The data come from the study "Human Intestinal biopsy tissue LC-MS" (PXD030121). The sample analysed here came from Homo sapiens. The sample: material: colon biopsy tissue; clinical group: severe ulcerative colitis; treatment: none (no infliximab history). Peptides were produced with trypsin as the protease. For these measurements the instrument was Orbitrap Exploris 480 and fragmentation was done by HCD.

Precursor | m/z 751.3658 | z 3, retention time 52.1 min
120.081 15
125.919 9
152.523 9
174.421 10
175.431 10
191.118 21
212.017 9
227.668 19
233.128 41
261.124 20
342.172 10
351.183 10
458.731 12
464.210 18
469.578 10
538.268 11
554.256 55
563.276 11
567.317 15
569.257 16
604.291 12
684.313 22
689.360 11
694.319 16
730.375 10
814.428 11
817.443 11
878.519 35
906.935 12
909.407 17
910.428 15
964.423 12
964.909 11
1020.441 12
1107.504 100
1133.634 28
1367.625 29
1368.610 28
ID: QLSSTSPLAPYPTSQMVSSDR, fairly confident
Modified residues: none
Calculated mass: 2251.0791 Da
Bond coverage: 8 of 20
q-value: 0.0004
Source protein: CREB-regulated transcription coactivator 3 (CRTC3, Q6UUV7)
Residues: 408-428
Observed mass: 2251.076 Da
Residues whose order the peaks leave open: Q1-S6, P7-L8, P10-Y11, P12-T13, S14-Q15, S18-R21
Fragment annotation: PY-CO internal 233.128, PY internal 261.124, y4+ 464.210, y10++ 554.256, y5+ 563.276, b6+ 604.291, y12++ 684.313, y6+ 694.319, b8+ 814.428, y8+ 909.407, y17-NH3++ 910.428, y10+ 1107.504, y12+ 1367.625